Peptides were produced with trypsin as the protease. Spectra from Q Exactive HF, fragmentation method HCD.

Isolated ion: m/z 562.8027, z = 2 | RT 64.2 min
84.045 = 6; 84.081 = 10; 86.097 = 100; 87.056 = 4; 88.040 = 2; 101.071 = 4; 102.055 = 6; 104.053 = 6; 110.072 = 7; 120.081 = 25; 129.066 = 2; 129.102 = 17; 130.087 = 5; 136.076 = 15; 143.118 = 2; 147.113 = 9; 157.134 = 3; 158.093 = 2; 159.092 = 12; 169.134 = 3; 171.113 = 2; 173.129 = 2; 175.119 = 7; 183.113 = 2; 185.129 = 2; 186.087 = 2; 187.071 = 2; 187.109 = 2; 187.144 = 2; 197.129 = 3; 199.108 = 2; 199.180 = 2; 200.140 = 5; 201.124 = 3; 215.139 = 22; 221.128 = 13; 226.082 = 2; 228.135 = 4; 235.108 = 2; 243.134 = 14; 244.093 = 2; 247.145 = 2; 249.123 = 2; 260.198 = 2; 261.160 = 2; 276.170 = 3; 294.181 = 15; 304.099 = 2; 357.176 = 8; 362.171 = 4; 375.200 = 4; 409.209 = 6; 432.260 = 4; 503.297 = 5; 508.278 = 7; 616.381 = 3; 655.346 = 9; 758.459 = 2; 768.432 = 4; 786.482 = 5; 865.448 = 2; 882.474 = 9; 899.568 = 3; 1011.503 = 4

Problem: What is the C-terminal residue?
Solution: It is lysine (K).

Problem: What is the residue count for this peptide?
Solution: A total of 9 residues.

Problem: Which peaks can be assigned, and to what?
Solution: 147.113 (y1 +K), 294.181 (y2 +F), 409.209 (y3 +D), 508.278 (y4 +V), 655.346 (y5 +F), 768.432 (y6 +L), 882.474 (y7 +N), 243.134 (b2 +IE), 357.176 (b3 +N), 129.102 (y1-H2O), 130.087 (y1-NH3), 276.170 (y2-H2O), 865.448 (y7-NH3), 215.139 (a2), 200.140 (int(NL-CO)), 226.082 (int(EN-H2O)), 228.135 (int(NL)), 244.093 (int(EN)), 247.145 (int(FV)), 261.160 (int(LF)), 362.171 (int(FVD)), 375.200 (int(NLF)), 84.045 (Imm-E-H2O), 84.081 (Imm-K-NH3), 86.097 (Imm-L/I), 87.056 (Imm-N), 88.040 (Imm-D), 102.055 (Imm-E), 120.081 (Imm-F)

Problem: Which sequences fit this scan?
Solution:
  IENLFVDFK | very strong

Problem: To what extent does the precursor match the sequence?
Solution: The calculated m/z comes out at 562.8030, for an error of -0.5 ppm.

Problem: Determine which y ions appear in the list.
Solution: y1, y2, y3, y4, y5, y6 and y7.

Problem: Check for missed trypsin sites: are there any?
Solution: There are none.

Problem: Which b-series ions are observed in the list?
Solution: b2 and b3.